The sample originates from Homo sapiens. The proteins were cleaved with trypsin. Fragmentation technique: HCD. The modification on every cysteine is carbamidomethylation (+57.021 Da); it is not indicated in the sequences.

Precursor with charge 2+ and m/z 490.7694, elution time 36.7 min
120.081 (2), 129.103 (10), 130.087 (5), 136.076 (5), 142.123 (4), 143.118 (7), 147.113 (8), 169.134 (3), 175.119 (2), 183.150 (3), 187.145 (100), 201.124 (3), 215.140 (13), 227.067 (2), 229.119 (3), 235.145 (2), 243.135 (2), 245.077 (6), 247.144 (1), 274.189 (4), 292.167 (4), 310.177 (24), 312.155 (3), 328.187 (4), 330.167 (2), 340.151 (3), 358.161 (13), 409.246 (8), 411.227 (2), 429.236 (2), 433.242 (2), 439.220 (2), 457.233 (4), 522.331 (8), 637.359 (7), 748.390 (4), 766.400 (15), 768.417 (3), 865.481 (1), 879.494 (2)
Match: TLQ(deam)DIVYK
Confidence: 99%
Modifications: deamidation on Q3; Elemental formula: C45H73N9O15; Precursor mass error: +1.7 ppm; Backbone bonds with an ion: 7 of 7; Order taken from the database: none
Fragment ions: 129.103 y1-18; 130.087 y1-17; 136.076 immonium Y; 147.113 y1; 187.145 a2; 201.124 internal DI-28; 215.140 b2; 229.119 internal DI; 243.135 internal LQ(deam); 245.077 internal Q(deam)D; 292.167 y2-18; 310.177 y2; 328.187 internal DIV; 358.161 internal LQ(deam)D; 409.246 y3; 457.233 internal Q(deam)DIV; 522.331 y4; 637.359 y5; 748.390 y6-18; 766.400 y6; 879.494 y7